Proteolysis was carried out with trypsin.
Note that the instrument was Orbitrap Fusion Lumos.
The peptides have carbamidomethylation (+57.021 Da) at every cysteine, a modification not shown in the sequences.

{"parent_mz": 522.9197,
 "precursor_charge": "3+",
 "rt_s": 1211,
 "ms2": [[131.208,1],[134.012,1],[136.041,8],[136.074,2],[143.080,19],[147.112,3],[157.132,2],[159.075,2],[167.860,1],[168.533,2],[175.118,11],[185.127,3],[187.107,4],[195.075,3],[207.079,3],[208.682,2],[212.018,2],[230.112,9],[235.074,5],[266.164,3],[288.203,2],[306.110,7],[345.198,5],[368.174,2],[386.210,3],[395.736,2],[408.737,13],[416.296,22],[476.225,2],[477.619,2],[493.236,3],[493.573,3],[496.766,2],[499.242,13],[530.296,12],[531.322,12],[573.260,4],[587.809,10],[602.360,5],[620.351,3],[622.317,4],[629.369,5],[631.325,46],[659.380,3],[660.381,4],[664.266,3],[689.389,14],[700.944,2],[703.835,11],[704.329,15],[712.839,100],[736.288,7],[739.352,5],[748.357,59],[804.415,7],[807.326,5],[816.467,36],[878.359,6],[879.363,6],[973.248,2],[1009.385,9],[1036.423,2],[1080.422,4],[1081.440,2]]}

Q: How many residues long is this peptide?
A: The peptide has 14 residues.

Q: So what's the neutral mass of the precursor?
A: Evaluating 3 × (m/z − 1.00728) gives 1565.737 Da.

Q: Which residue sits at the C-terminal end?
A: R (arginine).

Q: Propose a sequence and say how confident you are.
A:
1. AAM[+31.9898]SDRVDSADKLR - 0.90

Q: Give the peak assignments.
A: y1 (175.118) | y2 (288.203) | y3 (416.296) | y4 (531.322) | y4++ (266.164) | y5 (602.360) | y6 (689.389) | y6++ (345.198) | y7 (804.415) | y9++ (530.296) | y10++ (587.809) | y11++ (631.325) | y12++ (712.839) | y13++ (748.357) | y13+++ (499.242) | b2 (143.080) | b3 (306.110) | b6 (664.266) | b8 (878.359) | b10 (1036.423) | y11-H2O++ (622.317) | y12-H2O++ (703.835) | y12-NH3++ (704.329) | y13-H2O++ (739.352) | SA internal (159.075) | AM[+31.9898]-CO internal (207.079) | AM[+31.9898] internal (235.074) | b8 iso1 (879.363)